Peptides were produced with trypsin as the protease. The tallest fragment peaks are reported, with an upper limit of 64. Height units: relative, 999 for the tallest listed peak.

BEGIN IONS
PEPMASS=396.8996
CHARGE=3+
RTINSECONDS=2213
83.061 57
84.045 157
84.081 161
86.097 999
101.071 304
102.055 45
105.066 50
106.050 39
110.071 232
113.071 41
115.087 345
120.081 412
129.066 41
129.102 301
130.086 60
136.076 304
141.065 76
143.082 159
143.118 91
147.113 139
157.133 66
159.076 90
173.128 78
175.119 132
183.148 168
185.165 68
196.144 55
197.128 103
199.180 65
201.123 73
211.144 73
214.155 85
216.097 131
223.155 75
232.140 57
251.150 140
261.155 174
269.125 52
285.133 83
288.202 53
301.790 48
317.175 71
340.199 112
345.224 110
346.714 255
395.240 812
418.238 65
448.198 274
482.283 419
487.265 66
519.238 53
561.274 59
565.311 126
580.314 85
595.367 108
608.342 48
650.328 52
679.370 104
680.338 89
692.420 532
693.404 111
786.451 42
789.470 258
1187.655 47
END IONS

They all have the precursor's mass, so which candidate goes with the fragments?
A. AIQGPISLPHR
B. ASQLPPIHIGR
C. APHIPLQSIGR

B. Ion matches (b and y): 1 for A, 10 for B and 3 for C.

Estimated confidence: 99%
Annotation: immonium Q-NH3 84.045, immonium L/I 86.097, immonium Q 101.071, immonium H 110.071, b2-H2O 141.065, b2 159.076, y1 175.119, int LP-CO 183.148, int LP 211.144, int SQ 216.097, int IH-CO 223.155, y2 232.140, int IH 251.150, b3-H2O 269.125, y3 345.224, y6++ 346.714, y7++ 395.240, y4 482.283, y5 595.367, y6 692.420, y7 789.470